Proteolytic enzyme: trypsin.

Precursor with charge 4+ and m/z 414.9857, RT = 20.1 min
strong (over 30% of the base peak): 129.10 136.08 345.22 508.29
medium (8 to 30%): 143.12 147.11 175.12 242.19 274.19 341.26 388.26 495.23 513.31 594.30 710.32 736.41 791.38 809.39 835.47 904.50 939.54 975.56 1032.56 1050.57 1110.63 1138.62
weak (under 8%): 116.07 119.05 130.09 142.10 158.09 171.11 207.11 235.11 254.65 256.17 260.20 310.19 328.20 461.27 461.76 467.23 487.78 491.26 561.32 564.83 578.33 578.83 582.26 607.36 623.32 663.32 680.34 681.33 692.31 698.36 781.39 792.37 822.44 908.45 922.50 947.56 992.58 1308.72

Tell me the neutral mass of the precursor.
Multiplying (m/z − 1.00728) by 4 gives a neutral mass of 1655.914 Da.

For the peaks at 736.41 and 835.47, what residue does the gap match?
The gap is 99.06, which matches valine (V), residue mass 99.07.

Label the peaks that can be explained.
  136.08 Imm-Y
  143.12 internal-AV-CO
  158.09 y1-NH3
  171.11 internal-AV
  175.12 y1
  207.11 internal-YA-CO
  235.11 internal-YA
  242.19 b2
  254.65 y4++
  274.19 y2
  328.20 y3-NH3
  341.26 b3
  345.22 y3
  461.76 b10++
  491.26 y4-NH3
  508.29 y4
  607.36 y5
  736.41 b8
  835.47 b9
  904.50 b10-H2O
  1032.56 b11-H2O
  1050.57 b11

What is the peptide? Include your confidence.
LKVSGGGHVSQVYAVR - 0.98

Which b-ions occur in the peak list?
b2, b3, b8, b9, b10 and b11.